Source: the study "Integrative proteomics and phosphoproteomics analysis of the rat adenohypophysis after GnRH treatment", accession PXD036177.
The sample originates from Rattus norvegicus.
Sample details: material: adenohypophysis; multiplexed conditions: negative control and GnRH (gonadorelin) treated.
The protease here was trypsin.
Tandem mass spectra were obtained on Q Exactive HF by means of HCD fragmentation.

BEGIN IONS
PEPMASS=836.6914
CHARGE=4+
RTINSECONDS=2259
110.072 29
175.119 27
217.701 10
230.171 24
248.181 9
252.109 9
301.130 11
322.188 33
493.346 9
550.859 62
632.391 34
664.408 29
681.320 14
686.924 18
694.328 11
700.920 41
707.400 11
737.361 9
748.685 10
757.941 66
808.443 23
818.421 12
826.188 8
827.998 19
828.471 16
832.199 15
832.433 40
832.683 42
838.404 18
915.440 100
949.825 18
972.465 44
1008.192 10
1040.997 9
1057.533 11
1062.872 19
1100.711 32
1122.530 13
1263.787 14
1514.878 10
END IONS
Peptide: (+229.16)-K(+229.16)LTALDYHNPTGFNC(+57.02)K(+229.16)DETEFR
Posterior probability: 90%
Elemental formula: C140[13C]12H234N35[15N]3O44S
Calculated mass: 3342.7275 Da
Mass error: +2.7 ppm
Share of listed intensity explained: 73%
Bond coverage: 8 of 21
Neutral mass: 3342.736 Da
Order not fixed by the main ion series: K1-L5, P10-D17, E18-E20
Labelled peaks: imm. H 110.072, y1 175.119, intact tag 230.171, int HN 252.109, int YH 301.130, y2 322.188, b5^2+ 493.346, b6^2+ 550.859, b7^2+ 632.391, y5 681.320, y15^3+ 694.328, b8^2+ 700.920, y16^3+ 748.685, b9^2+ 757.941, p-17^4+ 832.433, p-17^4+ isotope 832.683, y13^2+ 915.440, y14^2+ 972.465, b20^3+ 1008.192, y15^2+ 1040.997, b6 1100.711, y16^2+ 1122.530, b9 1514.878